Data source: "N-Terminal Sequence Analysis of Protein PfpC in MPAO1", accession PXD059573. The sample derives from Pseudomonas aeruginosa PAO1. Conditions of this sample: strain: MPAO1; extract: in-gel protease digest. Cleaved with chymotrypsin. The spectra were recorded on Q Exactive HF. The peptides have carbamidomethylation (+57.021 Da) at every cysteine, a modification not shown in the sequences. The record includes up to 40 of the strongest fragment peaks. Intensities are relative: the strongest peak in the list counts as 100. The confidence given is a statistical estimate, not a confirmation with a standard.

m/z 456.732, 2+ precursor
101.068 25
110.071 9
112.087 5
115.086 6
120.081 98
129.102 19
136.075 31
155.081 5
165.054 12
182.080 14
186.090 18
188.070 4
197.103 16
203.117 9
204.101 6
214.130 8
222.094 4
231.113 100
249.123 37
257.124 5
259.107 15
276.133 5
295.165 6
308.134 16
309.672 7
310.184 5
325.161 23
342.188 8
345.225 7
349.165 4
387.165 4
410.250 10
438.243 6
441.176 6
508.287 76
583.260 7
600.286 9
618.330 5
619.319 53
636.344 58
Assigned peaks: 182.080 is y1 | 295.165 is y2 | 508.287 is y4 | 636.344 is y5 | 619.319 is y5-NH3 | 259.107 is b2-H2O | 387.165 is b3-H2O | 600.286 is b5-H2O | 249.123 is a2 | 214.130 is GR internal | 276.133 is FQ internal | 342.188 is QGR internal | 112.087 is imm R-NH3 | 120.081 is imm F | 136.075 is imm Y
Potential peptides:
1. EFQGRLY (confidence 0.99)
Formula: C42H61N11O12
Source protein: Ketol-acid reductoisomerase (NADP(+)) (ilvC, Q9HVA2)
Taxon: Pseudomonas aeruginosa
Specificity: one end was not made by the enzyme
Order taken from the database: E1-F2, G4-R5